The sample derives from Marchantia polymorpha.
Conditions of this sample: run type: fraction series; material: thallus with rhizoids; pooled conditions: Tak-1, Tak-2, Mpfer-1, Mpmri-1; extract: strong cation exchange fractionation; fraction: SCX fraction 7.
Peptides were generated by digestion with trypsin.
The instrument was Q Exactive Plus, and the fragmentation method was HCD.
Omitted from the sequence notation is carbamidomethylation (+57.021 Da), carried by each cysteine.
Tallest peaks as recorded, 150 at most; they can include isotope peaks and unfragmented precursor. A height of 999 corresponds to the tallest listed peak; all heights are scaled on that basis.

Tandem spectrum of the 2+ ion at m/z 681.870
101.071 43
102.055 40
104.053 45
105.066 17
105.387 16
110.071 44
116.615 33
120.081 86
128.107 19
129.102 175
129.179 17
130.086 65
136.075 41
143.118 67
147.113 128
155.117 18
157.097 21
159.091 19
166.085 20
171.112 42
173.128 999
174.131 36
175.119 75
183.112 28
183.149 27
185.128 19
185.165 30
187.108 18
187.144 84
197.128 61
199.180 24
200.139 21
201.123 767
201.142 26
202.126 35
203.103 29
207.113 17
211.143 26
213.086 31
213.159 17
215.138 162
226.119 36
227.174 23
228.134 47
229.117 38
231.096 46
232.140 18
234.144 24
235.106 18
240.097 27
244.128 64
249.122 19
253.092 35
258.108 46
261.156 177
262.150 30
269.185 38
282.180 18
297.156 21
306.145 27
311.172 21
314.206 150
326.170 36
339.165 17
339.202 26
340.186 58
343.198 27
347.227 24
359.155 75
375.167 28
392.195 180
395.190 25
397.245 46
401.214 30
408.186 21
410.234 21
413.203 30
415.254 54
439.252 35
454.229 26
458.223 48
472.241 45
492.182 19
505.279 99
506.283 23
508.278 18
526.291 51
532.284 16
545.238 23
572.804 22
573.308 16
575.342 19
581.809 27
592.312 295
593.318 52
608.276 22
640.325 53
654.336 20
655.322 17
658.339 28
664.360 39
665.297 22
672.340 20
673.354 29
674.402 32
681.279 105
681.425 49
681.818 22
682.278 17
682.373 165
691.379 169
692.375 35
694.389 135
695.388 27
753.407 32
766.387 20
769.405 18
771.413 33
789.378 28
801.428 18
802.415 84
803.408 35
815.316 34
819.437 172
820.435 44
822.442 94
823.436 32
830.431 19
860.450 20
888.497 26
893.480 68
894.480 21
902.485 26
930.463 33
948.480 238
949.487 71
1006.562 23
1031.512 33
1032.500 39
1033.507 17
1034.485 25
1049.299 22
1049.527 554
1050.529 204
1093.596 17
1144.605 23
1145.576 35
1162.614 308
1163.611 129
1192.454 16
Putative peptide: SIITEQVSLMNK (confidence 99%)
Molecular formula: C58H103N15O20S | Monoisotopic mass: 1361.7225 Da | Bond coverage: 10 of 11 | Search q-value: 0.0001 | Species: Marchantia polymorpha | Measured neutral mass: 1361.725 Da | Stretches of unproven order: S1-I2
Fragment annotation:
- 101.071: Imm-Q
- 102.055: Imm-E
- 104.053: Imm-M
- 129.102: y1-H2O
- 130.086: y1-NH3
- 147.113: y1
- 173.128: a2
- 174.131: a2 iso1
- 183.112: b2-H2O
- 187.108: int(VS)
- 187.144: int(IT-CO)
- 197.128: int(IT-H2O)
- 199.180: int(II-CO)
- 200.139: int(QV-CO)
- 201.123: b2
- 202.126: b2 iso1
- 203.103: int(TE-CO)
- 213.086: int(TE-H2O)
- 215.138: int(IT)
- 227.174: int(II)
- 228.134: int(QV)
- 231.096: int(TE)
- 240.097: int(EQ-H2O)
- 244.128: y2-NH3
- 258.108: int(EQ)
- 261.156: y2
- 314.206: b3
- 359.155: int(TEQ)
- 375.167: y3-NH3
- 392.195: y3
- 397.245: b4-H2O
- 401.214: y7-H2O^2+
- 415.254: b4
- 458.223: int(TEQV)
- 472.241: int(ITEQ)
- 505.279: y4
- 506.283: y4 iso1
- 526.291: b5-H2O
- 572.804: y10-H2O^2+
- 573.308: y10-H2O^2+ iso1
- 581.809: y10^2+
- 592.312: y5
- 593.318: y5 iso1
- 655.322: b6-NH3
- 673.354: precursor-NH3^2+
- 691.379: y6
- 753.407: b7-H2O
- 801.428: y7-H2O
- 802.415: y7-NH3
- 819.437: y7
- 820.435: y7 iso1
- 930.463: y8-H2O
- 948.480: y8
- 949.487: y8 iso1
- 1031.512: y9-H2O
- 1032.500: y9-NH3
- 1033.507: y9-NH3 iso1
- 1049.527: y9
- 1050.529: y9 iso1
- 1144.605: y10-H2O
- 1145.576: y10-NH3
- 1162.614: y10
- 1163.611: y10 iso1
Likely interfering peptide: VGLSLAGAPPVPER (2+, m/z 681.89): b2 157.097, y1 175.119, y6 694.389, y8 822.442, y9 893.480, y10 1006.562, y11 1093.596